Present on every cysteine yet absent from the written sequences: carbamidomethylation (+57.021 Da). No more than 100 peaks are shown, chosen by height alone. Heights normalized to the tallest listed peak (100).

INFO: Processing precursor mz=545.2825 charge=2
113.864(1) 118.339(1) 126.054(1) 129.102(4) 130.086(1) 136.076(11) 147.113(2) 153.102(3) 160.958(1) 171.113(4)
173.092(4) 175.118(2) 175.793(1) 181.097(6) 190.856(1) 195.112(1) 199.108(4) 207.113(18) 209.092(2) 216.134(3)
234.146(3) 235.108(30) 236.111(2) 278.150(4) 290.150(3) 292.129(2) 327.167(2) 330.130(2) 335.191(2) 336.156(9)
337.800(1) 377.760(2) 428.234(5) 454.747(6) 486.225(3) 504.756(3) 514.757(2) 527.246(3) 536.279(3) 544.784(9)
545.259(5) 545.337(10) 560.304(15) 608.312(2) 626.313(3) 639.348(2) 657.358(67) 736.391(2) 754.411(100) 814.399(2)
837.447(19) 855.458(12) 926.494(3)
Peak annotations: {"129.102": "y1-18", "130.086": "y1-17", "136.076": "imm(Y)", "147.113": "y1", "171.113": "internal-TP-28", "173.092": "internal-AT", "181.097": "internal-TP-18", "195.112": "internal-PP", "199.108": "internal-TP", "207.113": "a2", "216.134": "y2-18", "234.146": "y2", "235.108": "b2", "236.111": "b2 13C", "327.167": "internal-PQT", "335.191": "y3", "336.156": "b3", "428.234": "y8(2+)", "454.747": "y9-18(2+)", "536.279": "precursor-18(2+)", "560.304": "y5", "639.348": "y6-18", "657.358": "y6", "754.411": "y7", "837.447": "y8-18", "855.458": "y8", "926.494": "y9"}
Proposed peptides: {"YATPPPQTSK": "confident, 99%"}
Molecular formula: C49H76N12O16
Monoisotopic mass: 1088.5502 Da
Matched intensity: 83%
Backbone bonds with an ion: 8 of 9
Taxon: Drosophila melanogaster
Order not fixed by the main ion series: P6-Q7

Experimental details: Sample source (organism): Drosophila melanogaster. The study identifies proteins that bind Vha68-3 in Drosophila S2 cells. HA-tagged Vha68-3 was expressed and immunoprecipitated with anti-HA beads, and bound proteins were identified by label-free LC-MS/MS and compared with a control immunoprecipitation. Sample conditions: strain: S2 cell line; material: cells; extract: anti-HA immunoprecipitate, in-gel digest. Protein digestion was performed with trypsin. Tandem mass spectra were obtained on Orbitrap Fusion Lumos. Charge deconvolution was applied to those fragments whose charge was readable.